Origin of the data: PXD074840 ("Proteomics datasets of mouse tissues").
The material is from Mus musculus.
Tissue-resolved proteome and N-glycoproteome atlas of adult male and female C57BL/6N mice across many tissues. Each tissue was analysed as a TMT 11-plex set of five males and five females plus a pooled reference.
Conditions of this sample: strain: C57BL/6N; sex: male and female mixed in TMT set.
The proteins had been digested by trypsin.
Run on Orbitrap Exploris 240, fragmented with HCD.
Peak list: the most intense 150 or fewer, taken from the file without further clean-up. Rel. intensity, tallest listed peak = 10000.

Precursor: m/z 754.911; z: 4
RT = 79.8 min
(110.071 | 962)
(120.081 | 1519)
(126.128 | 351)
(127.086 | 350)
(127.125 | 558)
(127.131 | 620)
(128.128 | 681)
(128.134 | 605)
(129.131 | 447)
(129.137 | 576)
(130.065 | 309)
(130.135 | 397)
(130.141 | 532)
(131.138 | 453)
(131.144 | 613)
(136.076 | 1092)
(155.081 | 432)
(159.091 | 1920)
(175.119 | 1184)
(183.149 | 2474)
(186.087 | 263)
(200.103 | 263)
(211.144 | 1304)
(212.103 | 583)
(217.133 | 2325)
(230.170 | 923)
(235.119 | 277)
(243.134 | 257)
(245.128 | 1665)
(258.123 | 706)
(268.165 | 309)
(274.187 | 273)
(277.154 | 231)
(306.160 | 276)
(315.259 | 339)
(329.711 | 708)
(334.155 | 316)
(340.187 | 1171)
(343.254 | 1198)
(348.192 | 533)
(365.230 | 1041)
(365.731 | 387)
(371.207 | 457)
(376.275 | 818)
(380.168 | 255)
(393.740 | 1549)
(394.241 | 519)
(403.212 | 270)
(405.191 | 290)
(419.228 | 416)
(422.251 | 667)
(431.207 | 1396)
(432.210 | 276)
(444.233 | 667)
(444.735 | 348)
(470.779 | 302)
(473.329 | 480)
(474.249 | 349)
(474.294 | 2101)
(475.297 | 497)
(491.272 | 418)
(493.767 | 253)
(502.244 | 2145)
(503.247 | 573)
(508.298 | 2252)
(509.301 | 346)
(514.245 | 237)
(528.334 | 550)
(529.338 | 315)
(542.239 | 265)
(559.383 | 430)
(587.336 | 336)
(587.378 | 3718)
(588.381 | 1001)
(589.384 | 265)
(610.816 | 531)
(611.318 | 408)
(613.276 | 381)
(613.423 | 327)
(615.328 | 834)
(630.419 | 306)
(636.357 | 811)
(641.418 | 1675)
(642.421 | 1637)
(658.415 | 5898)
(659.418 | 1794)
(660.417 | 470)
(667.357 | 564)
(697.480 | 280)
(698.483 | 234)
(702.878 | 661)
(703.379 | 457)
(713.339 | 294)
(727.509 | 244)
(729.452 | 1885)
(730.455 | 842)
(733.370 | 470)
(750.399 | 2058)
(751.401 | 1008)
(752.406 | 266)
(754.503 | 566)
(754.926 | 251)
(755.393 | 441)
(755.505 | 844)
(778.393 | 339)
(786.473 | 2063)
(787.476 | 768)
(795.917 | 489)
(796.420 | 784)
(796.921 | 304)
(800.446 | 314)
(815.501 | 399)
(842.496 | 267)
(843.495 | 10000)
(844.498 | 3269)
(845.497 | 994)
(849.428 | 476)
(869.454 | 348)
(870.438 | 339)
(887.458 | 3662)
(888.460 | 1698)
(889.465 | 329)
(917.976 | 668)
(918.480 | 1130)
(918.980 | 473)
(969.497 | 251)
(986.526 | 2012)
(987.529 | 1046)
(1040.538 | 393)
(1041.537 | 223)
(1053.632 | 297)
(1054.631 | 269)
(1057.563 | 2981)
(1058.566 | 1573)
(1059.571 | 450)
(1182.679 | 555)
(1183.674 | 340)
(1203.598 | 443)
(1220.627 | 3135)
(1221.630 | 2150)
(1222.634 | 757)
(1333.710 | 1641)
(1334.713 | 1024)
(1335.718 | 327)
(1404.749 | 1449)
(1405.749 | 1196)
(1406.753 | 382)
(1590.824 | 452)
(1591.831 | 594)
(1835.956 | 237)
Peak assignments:
  175.119 y1
  274.187 y2
  508.298 y4
  636.357 y5
  750.399 y6
  887.458 y7
  444.233 y7^2
  986.526 y8
  493.767 y8^2
  1057.563 y9
  1220.627 y10
  610.816 y10^2
  1333.710 y11
  667.357 y11^2
  1404.749 y12
  702.878 y12^2
  1590.824 y13
  795.917 y13^2
  869.454 y14^2
  917.976 y15^2
  343.254 b1
  474.294 b2
  587.378 b3
  658.415 b4
  729.452 b5
  786.473 b6
  843.495 b7
  1053.632 b9
  1182.679 b10
  491.272 y4-17
  733.370 y6-17
  870.438 y7-17
  969.497 y8-17
  1040.538 y9-17
  1203.598 y10-17
  315.259 a1
  559.383 a3
  630.419 a4
  815.501 a7
  127.086 internal-GP-28
  155.081 internal-GP
  183.149 internal-PL-28
  186.087 internal-AGG
  200.103 internal-AAG
  211.144 internal-PL
  212.103 internal-GGP
  217.133 internal-PF-28
  235.119 internal-PH
  243.134 internal-LE
  245.128 internal-PF
  258.123 internal-WA
  268.165 internal-GPL
  277.154 internal-LY
  306.160 internal-FW-28
  334.155 internal-FW
  340.187 internal-PLE
  348.192 internal-ALY
  371.207 internal-WAL
  380.168 internal-HNQ
  405.191 internal-FWA
  419.228 internal-ALYA
  431.207 internal-PFW
  502.244 internal-PFWA
  615.328 internal-PFWAL
  778.393 internal-PFWALY
  110.071 imm. H
  120.081 imm. F
  136.076 imm. Y
  159.091 imm. W
  230.170 cleaved tag
  126.128 reporter
  127.125 reporter
  127.131 reporter
  128.128 reporter
  128.134 reporter
  129.131 reporter
  129.137 reporter
  130.135 reporter
  130.141 reporter
  131.138 reporter
  131.144 reporter
  432.210 internal-PFW iso1
  444.735 y7^2 iso1
  475.297 b2 iso1
  503.247 internal-PFWA iso1
  509.301 y4 iso1
  588.381 b3 iso1
  589.384 b3 iso2
  611.318 y10^2 iso1
  659.418 b4 iso1
  660.417 b4 iso2
  703.379 y12^2 iso1
  730.455 b5 iso1
  751.401 y6 iso1
  752.406 y6 iso2
  787.476 b6 iso1
  796.420 y13^2 iso1
  796.921 y13^2 iso2
  844.498 b7 iso1
  845.497 b7 iso2
  888.460 y7 iso1
  889.465 y7 iso2
  918.480 y15^2 iso1
  918.980 y15^2 iso2
  987.529 y8 iso1
  1041.537 y9-17 iso1
  1054.631 b9 iso1
  1058.566 y9 iso1
  1059.571 y9 iso2
  1183.674 b10 iso1
  1221.630 y10 iso1
  1222.634 y10 iso2
  1334.713 y11 iso1
  1335.718 y11 iso2
  1405.749 y12 iso1
  1406.753 y12 iso2
  1591.831 y13 iso1
What it could be: {"[TMT6plex]-LMLAAGGPLEPFWALYAVHNQPHVR": "99%"}
PTMs: a TMT 6/10/11-plex tag on the N-terminus; Molecular formula: C139[13C]4H215N36[15N]O33S; Theoretical neutral mass: 3015.6108 Da; Intensity explained: 87%; Bond coverage: 22 of 24; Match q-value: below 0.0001; Taxon: Mus musculus; Order not shown by the fragments: P8-L9, P22-H23